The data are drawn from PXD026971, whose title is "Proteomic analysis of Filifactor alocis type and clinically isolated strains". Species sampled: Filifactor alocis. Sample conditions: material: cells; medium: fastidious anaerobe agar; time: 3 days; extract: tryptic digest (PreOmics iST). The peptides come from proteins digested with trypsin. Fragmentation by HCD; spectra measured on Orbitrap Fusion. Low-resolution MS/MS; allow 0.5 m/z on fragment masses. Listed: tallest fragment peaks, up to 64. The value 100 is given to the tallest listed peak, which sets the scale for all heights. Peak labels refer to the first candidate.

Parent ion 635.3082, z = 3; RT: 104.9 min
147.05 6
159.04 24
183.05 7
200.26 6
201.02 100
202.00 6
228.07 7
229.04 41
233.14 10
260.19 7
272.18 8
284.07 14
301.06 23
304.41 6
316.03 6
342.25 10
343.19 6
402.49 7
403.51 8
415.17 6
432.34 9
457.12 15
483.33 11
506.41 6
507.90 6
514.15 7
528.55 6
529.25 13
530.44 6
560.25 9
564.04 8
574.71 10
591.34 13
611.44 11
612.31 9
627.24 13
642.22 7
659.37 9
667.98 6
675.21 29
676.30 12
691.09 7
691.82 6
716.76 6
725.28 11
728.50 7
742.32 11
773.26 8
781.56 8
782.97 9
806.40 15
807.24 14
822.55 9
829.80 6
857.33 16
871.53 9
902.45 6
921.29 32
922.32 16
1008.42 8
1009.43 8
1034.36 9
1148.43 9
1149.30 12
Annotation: y1 +K (147.05); y2 +H (284.07); y3 +M (415.17); y6 +M(+15.99)PF (806.40); y7 +D (921.29); y8 +I (1034.36); y9 +N (1148.43); y9²⁺ (574.71); y10²⁺ +W (667.98); b2 +DL (229.04); b3 +I (342.25); b4 +D (457.12); y5-NH3 (642.22); a2 (201.02); b8-H2O²⁺ or y11³⁺ (483.33); y5 or y10-NH3²⁺ (659.37); y12-NH3²⁺ or y12-H2O²⁺ (773.26); immonium W (159.04); y7 isotope (922.32)
Ranked matches:
1. DLIDIWNIDM(+15.99)PFMHK (likely)
2. DLIDIWNIDMPFM(+15.99)HK (long shot)
From protein: Alanine racemase domain protein (HMPREF0389_00465, D6GSA8)
Organism: Filifactor alocis
Observed mass: 1902.903 Da